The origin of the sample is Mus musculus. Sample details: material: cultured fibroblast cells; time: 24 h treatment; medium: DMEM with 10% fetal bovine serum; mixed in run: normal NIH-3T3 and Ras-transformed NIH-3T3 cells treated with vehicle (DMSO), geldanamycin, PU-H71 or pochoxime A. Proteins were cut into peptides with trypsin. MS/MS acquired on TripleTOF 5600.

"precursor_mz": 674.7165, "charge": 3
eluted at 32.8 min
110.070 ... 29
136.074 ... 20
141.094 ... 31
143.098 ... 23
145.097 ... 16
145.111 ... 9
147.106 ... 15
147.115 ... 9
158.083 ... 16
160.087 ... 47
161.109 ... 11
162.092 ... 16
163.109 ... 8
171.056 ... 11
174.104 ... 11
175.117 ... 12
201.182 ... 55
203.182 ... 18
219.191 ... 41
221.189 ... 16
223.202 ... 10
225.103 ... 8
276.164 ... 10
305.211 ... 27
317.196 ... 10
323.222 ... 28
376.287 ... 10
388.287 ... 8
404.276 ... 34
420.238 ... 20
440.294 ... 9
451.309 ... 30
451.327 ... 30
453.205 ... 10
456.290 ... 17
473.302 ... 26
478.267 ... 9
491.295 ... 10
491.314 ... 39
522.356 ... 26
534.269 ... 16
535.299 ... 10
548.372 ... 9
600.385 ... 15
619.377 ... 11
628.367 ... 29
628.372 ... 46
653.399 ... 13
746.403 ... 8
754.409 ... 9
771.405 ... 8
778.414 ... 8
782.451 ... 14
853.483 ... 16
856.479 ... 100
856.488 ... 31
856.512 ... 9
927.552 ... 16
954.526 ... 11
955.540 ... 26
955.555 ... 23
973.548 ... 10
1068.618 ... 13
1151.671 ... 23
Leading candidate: [iTRAQ8plex]-VSHIDVITAEMAK[iTRAQ8plex]
Assignment confidence: 0.90
Calculated monoisotopic mass: 2021.1441 Da | Precursor mass error: -8.1 ppm | Matched intensity: 37% | From protein: Structural maintenance of chromosomes protein 3 (Smc3, Q9CW03) | Species: Mus musculus | Residues whose order the peaks leave open: I4-D5
Assigned peaks:
- 110.070: immonium H
- 376.287: a1+
- 404.276: b1+
- 451.327: y1+
- 473.302: b2-H2O+
- 491.314: b2+
- 522.356: y2+
- 600.385: a3+
- 628.372: b3+
- 653.399: y3+
- 782.451: y4+
- 853.483: y5+
- 856.479: b5+
- 954.526: y6+
- 955.555: b6+
- 1068.618: b7+
- 1151.671: b8-H2O+